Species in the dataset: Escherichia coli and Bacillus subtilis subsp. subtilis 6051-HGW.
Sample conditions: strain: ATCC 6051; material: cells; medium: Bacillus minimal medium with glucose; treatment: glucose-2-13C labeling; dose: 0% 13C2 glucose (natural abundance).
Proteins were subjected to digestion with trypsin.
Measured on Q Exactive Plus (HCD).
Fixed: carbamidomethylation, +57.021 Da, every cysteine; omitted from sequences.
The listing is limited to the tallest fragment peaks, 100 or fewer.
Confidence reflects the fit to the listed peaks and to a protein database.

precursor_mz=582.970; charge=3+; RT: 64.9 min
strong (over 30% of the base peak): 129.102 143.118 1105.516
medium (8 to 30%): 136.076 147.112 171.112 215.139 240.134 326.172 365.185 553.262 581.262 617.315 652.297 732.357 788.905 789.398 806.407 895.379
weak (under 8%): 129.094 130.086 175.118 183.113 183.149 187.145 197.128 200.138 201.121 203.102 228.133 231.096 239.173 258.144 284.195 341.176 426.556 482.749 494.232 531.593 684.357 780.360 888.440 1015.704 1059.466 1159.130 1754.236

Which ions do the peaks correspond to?
m/z 147.112: y1 +K
m/z 365.185: y3 +SM
m/z 494.232: y4 +E
m/z 581.262: y5 +S
m/z 652.297: y6 +A
m/z 780.360: y7 +Q
m/z 895.379: y8 +D
m/z 1105.516: y10 +PL
m/z 553.262: y10^2
m/z 617.315: y11^2 +K
m/z 732.357: y13^2 +TE
m/z 788.905: y14^2 +L
m/z 171.112: b2 +GL
m/z 284.195: b3 +L
m/z 129.102: y1-18
m/z 130.086: y1-17
m/z 143.118: a2
m/z 187.145: LT-28 internal
m/z 197.128: LT-18 internal
m/z 203.102: TE-28 internal
m/z 215.139: LT internal
m/z 231.096: TE internal
m/z 240.134: EK-18 internal
m/z 258.144: EK internal
m/z 326.172: PLD internal

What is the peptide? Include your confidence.
GLLTEKPLDQASESMK
Probability correct: 99%

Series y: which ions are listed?
y1, y3, y4, y5, y6, y7, y8, y10, y11, y13 and y14.

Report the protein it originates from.
Uncharacterized oxidoreductase YqkF (yqkF, P54569, Bacillus subtilis), residues 202 to 217.

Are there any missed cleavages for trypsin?
Missed sites: 0.